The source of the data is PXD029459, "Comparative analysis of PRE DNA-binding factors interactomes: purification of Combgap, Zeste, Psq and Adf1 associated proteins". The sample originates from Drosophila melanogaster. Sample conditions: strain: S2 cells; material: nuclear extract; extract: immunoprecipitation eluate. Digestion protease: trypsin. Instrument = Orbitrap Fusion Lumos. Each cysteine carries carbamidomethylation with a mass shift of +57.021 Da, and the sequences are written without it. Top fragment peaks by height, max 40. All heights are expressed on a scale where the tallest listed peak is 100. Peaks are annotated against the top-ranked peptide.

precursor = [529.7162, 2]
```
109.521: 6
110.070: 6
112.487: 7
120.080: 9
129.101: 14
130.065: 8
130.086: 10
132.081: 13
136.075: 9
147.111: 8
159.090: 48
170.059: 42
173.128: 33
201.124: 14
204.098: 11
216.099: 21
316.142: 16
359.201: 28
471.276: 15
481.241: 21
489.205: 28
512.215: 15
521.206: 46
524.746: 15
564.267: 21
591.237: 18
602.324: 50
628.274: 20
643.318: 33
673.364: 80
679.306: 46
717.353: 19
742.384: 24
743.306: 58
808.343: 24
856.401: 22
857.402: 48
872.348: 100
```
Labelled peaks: 129.101 -> y1-H2O | 130.086 -> y1-NH3 | 136.075 -> imm. Y | 147.111 -> y1 | 159.090 -> imm. W | 481.241 -> y4 | 521.206 -> precursor-NH3²⁺ | 628.274 -> y5 | 679.306 -> y6-CH4SO | 743.306 -> y6 | 808.343 -> y7-CH4SO | 872.348 -> y7
Leading candidate: WEDM(+15.99)GNYK
Assignment confidence: confident
Chemical formula: C46H63N11O16S
Calculated monoisotopic mass: 1057.4175 Da
Matched intensity: 40%
Backbone bonds with an ion: 5 of 7
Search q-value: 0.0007
Species: Drosophila melanogaster
Stretches of unproven order: G5-Y7